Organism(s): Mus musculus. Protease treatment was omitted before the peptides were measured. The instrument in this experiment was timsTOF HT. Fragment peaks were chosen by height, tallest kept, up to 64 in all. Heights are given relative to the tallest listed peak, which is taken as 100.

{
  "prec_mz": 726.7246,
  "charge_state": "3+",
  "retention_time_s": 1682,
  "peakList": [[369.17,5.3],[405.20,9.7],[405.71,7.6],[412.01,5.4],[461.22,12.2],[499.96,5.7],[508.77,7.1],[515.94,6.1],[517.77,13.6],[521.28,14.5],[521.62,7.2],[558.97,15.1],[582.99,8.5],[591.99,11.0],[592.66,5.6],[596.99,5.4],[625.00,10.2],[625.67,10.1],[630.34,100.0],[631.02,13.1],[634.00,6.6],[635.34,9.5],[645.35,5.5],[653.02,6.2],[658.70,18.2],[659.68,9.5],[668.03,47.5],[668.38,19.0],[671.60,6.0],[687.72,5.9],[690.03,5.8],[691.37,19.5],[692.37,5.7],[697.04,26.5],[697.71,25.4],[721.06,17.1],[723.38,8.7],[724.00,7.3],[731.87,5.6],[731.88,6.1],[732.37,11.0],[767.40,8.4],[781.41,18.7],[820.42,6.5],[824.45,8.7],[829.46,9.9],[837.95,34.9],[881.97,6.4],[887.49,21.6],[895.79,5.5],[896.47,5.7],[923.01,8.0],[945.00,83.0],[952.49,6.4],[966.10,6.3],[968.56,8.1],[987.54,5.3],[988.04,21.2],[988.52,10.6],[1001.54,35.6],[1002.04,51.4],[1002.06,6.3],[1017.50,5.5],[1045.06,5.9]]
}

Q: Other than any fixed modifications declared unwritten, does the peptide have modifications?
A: No.

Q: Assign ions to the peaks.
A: 405.20 y4, 461.22 b9(2+), 508.77 b10-H2O(2+), 517.77 b10(2+), 521.28 b5, 721.06 precursor-NH3(3+), 723.38 b13-NH3(2+), 731.87 b13(2+), 781.41 b14(2+), 829.46 y15(2+), 837.95 b15(2+), 887.49 b16(2+), 945.00 b17(2+), 1001.54 b18(2+), 1002.04 y18-NH3(2+), 1017.50 b10-NH3, 1045.06 b19(2+)

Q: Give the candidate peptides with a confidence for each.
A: ASSFKGNTQIYKHVIVDLSA
P(correct): 99%

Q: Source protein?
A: Leucine-rich glioma-inactivated protein 1 (Lgi1, Q9JIA1), residues 538 to 557.

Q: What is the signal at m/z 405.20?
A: m/z 405.20, ion y4, the last 4 residues (DLSA), charge 1+.